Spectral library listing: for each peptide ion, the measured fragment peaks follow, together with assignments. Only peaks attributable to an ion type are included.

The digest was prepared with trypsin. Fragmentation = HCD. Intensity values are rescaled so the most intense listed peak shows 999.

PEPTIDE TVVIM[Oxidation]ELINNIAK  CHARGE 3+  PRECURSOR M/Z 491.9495
[102.055,101] [immonium E]|[104.053,54] [immonium M]|[129.102,138] [y1-H2O]|[130.086,72] [y1-NH3]|[147.113,115] [y1]|[173.128,999] [a2]|
[183.112,23] [b2-H2O]|[185.165,214] [VI-CO internal]|[199.180,43] [LI-CO internal]|[200.138,60] [y2-H2O]|[201.123,347] [b2]|[213.159,94] [VI internal]|
[218.150,159] [y2]|[227.175,26] [LI internal]|[228.133,125] [IN internal]|[229.093,144] [NN internal]|[249.090,34] [M[Oxidation]E-CO internal]|[259.074,36] [M[Oxidation]E-H2O internal]|
[261.126,95] [IM[Oxidation] internal]|[277.085,211] [M[Oxidation]E internal]|[299.170,21] [NIA internal]|[300.192,162] [b3]|[331.232,50] [y3]|[342.176,280] [INN internal]|
[360.195,77] [VIM[Oxidation] internal]|[385.280,31] [a4]|[390.169,179] [IM[Oxidation]E internal]|[413.211,65] [NNIA internal]|[413.275,117] [b4]|[427.264,45] [y4-H2O]|
[428.253,29] [y4-NH3]|[445.277,101] [y4]|[455.260,59] [LINN internal]|[489.236,109] [VIM[Oxidation]E internal]|[503.253,30] [IM[Oxidation]EL internal]|[542.295,128] [b5-H2O]|
[559.319,466] [y5]|[625.352,38] [b6-CH4SO]|[655.381,32] [y6-NH3]|[661.360,24] [a6]|[671.338,82] [b6-H2O]|[672.403,609] [y6]|
[689.350,126] [b6]|[784.426,18] [b7-H2O]|[785.489,120] [y7]|[802.439,28] [b7]|[896.512,24] [y8-H2O]|[897.502,21] [b8-H2O]|
[914.533,97] [y8]|[915.522,43] [b8]|[997.561,42] [y9-CH4SO]|[1061.570,65] [y9]
Posterior probability: 0.99

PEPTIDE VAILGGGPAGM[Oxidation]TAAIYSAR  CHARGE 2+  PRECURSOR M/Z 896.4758
[136.075,202] [immonium Y]|[141.102,47] [PA-CO internal]|[143.118,154] [a2]|[157.134,59] [AI-CO internal]|[158.093,54] [y1-NH3]|[169.097,101] [PA internal]|
[171.112,532] [b2]|[175.118,474] [y1]|[185.127,92] [AI internal]|[199.180,90] [IL-CO internal]|[226.117,62] [GPA internal]|[227.173,66] [IL internal]|
[228.134,126] [LGG internal]|[246.156,61] [y2]|[283.138,56] [GGPA internal]|[284.196,999] [b3]|[285.155,115] [LGGG internal]|[298.213,58] [AIL internal]|
[333.188,277] [y3]|[341.218,191] [ILGG internal]|[348.190,272] [AIY internal]|[355.234,47] [AILG internal]|[369.286,107] [a4]|[397.280,78] [b4]|
[496.251,522] [y4]|[550.340,58] [b7-H2O]|[609.334,232] [y5]|[612.806,73] [y12²⁺]|[641.312,51] [y13²⁺]|[680.372,249] [y6]|
[751.408,157] [y7]|[852.462,299] [y8]|[935.492,73] [y9-CH4SO]|[999.486,142] [y9]|[1056.512,334] [y10]|[1127.551,67] [y11]|
[1160.602,317] [y12-CH4SO]|[1183.621,54] [b14]|[1217.628,213] [y13-CH4SO]|[1224.603,339] [y12]|[1274.649,286] [y14-CH4SO]|[1281.617,244] [y13]|
[1320.643,54] [y14-H2O]|[1331.671,591] [y15-CH4SO]|[1338.643,302] [y14]|[1395.666,828] [y15]|[1444.747,95] [y16-CH4SO]|[1445.747,135] [y16-CH4SO isotope]|
[1508.754,159] [y16]
Posterior probability: 0.99

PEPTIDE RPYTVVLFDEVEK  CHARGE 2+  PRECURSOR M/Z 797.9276
[120.081,457] [immonium F]|[129.102,694] [y1-H2O]|[130.086,424] [y1-NH3]|[136.076,252] [immonium Y]|[147.113,694] [y1]|[201.123,170] [TV internal]|
[229.118,115] [EV internal]|[235.106,59] [FD-CO internal]|[245.076,207] [DE internal]|[254.160,72] [b2]|[258.145,709] [y2-H2O]|[263.102,124] [FD internal]|
[276.155,663] [y2]|[375.223,364] [y3]|[376.185,142] [LFD internal]|[392.145,131] [FDE internal]|[417.219,80] [b3]|[486.253,108] [y4-H2O]|
[504.264,291] [y4]|[610.819,59] [b10²⁺]|[617.342,149] [b5]|[619.296,92] [y5]|[716.406,434] [b6]|[766.369,95] [y6]|
[788.915,107] [parent-H2O²⁺]|[789.412,161] [parent-NH3²⁺]|[801.499,57] [a7]|[829.490,519] [b7]|[879.444,87] [y7]|[948.562,50] [a8]|
[976.552,229] [b8]|[978.508,56] [y8]|[1074.557,107] [b9-NH3]|[1091.589,758] [b9]|[1192.628,140] [a10]|[1203.596,61] [b10-NH3]|
[1220.631,999] [b10]|[1319.706,407] [b11]|[1420.731,147] [y12-H2O]|[1438.729,89] [y12]|[1448.739,306] [b12]
Posterior probability: 0.99

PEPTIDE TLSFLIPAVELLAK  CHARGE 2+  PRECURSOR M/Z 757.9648
[120.081,127] [immonium F]|[129.102,33] [y1-H2O]|[130.086,24] [y1-NH3]|[147.112,39] [y1]|[169.097,41] [PA internal]|[183.149,19] [IP-CO internal]|
[187.144,619] [a2]|[197.129,26] [b2-H2O]|[199.180,42] [LI-CO internal]|[201.123,91] [y2-NH3]|[207.112,79] [SF-CO internal]|[211.144,15] [IP internal]|
[215.139,302] [b2]|[218.150,27] [y2]|[227.175,22] [LI internal]|[229.117,18] [VE internal]|[233.165,25] [FL-CO internal]|[235.107,172] [SF internal]|
[243.134,19] [EL internal]|[261.159,54] [FL internal]|[268.165,84] [PAV internal]|[284.160,180] [b3-H2O]|[302.170,105] [b3]|[314.206,47] [y3-NH3]|
[330.181,83] [LSF-H2O internal]|[331.232,42] [y3]|[342.201,17] [VEL internal]|[348.191,244] [LSF internal]|[356.218,16] [ELL internal]|[397.204,132] [PAVE internal]|
[420.763,30] [y8²⁺]|[421.242,26] [a4]|[427.256,18] [ELLA internal]|[431.228,250] [b4-H2O]|[444.317,79] [y4]|[449.238,81] [b4]|
[461.275,55] [LSFL internal]|[510.290,223] [PAVEL internal]|[534.328,58] [a5]|[544.312,184] [b5-H2O]|[562.323,90] [b5]|[573.359,53] [y5]|
[623.376,191] [PAVELL internal]|[657.397,37] [b6-H2O]|[672.428,39] [y6]|[675.408,17] [b6]|[743.468,24] [y7]|[840.517,999] [y8]|
[953.602,253] [y9]|[1066.685,147] [y10]|[1213.752,54] [y11]|[1300.789,151] [y12]
Posterior probability: 0.99

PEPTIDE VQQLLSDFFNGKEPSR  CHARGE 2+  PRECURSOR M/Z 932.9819
[175.119,173] [y1]|[200.139,47] [a2]|[201.124,70] [LS internal]|[211.108,130] [b2-NH3]|[214.155,97] [QL-CO internal]|[228.134,567] [b2]|
[242.150,176] [QL internal]|[257.124,141] [QQ internal]|[339.164,49] [b3-NH3]|[355.235,83] [QLL internal]|[356.192,661] [b3]|[359.203,493] [y3]|
[370.210,74] [QQL internal]|[441.278,58] [a4]|[452.250,56] [b4-NH3]|[469.276,276] [b4]|[488.247,189] [y4]|[582.364,70] [b5]|
[673.362,160] [y6]|[755.387,53] [y13²⁺]|[770.374,45] [y7-NH3]|[787.402,161] [y7]|[810.406,64] [y14-H2O²⁺]|[810.907,123] [y14-NH3²⁺]|
[819.417,105] [y14²⁺]|[874.436,35] [y15-H2O²⁺]|[874.931,74] [y15-NH3²⁺]|[883.445,46] [y15²⁺]|[924.461,100] [parent-NH3²⁺]|[1081.538,356] [y9]|
[1196.565,321] [y10]|[1265.583,64] [y11-H2O]|[1266.579,75] [y11-NH3]|[1283.601,999] [y11]|[1379.654,47] [y12-NH3]|[1396.684,619] [y12]|
[1492.749,38] [y13-NH3]|[1506.769,71] [b13]|[1509.771,293] [y13]|[1620.812,94] [y14-NH3]|[1637.828,254] [y14]
Posterior probability: 0.99